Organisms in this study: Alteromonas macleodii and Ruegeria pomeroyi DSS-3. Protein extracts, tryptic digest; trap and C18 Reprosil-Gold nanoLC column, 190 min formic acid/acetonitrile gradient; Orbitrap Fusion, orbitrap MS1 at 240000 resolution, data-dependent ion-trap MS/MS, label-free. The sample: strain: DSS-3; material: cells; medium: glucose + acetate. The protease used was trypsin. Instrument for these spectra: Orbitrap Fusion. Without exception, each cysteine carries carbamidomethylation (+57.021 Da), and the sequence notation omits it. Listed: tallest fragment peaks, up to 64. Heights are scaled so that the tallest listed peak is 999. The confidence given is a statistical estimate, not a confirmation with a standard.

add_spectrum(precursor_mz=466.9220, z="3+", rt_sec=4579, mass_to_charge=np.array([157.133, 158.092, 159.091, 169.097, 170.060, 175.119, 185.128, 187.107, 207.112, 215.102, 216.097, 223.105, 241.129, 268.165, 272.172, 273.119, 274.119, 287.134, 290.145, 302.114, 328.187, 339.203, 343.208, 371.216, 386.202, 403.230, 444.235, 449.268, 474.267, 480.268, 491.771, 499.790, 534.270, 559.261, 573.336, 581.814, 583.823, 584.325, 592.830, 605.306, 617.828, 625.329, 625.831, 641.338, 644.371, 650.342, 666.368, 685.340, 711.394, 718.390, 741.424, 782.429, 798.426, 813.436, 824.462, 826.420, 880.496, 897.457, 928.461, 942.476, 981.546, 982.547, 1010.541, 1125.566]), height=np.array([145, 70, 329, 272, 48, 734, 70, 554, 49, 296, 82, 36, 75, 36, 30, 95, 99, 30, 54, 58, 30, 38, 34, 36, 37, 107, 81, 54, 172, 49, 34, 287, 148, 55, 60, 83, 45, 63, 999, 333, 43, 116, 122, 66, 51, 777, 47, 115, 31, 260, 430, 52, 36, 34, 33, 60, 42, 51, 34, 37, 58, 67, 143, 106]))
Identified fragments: [(175.119, "y1"), (290.145, "y2"), (403.230, "y3"), (474.267, "y4"), (573.336, "y5"), (644.371, "y6"), (741.424, "y7"), (371.216, "y7++"), (449.268, "y8++"), (499.790, "y9++"), (592.830, "y10++"), (650.342, "y11++"), (215.102, "b2"), (826.420, "b7"), (158.092, "y1-NH3"), (273.119, "y2-NH3"), (386.202, "y3-NH3"), (880.496, "y8-NH3"), (981.546, "y9-NH3"), (583.823, "y10-H2O++"), (641.338, "y11-H2O++"), (187.107, "a2"), (798.426, "a7"), (169.097, "PA internal"), (268.165, "PAV internal"), (274.119, "DW-CO internal"), (302.114, "DW internal"), (339.203, "PAVA internal"), (444.235, "WTR internal"), (559.261, "DWTR internal"), (159.091, "imm W"), (584.325, "y10-H2O++ M+1"), (982.547, "y9-NH3 M+1")]
Interpretation: VDWTRPAVAIDR (confident, 99%)
Precursor mass error: +1.9 ppm | Matched intensity: 71% | Bond coverage: 11 of 11 | Protein: Methionyl-tRNA formyltransferase (fmt, Q5LNI8) | Protein positions: 209-220 | Species: Ruegeria pomeroyi | Neutral mass: 1397.744 Da
Likely interfering peptide: ALSGAADFSVHAPR (3+, m/z 466.91): b2 185.128, y2 272.172, y3 343.208, y4 480.268, y6 666.368, y7 813.436, y8 928.461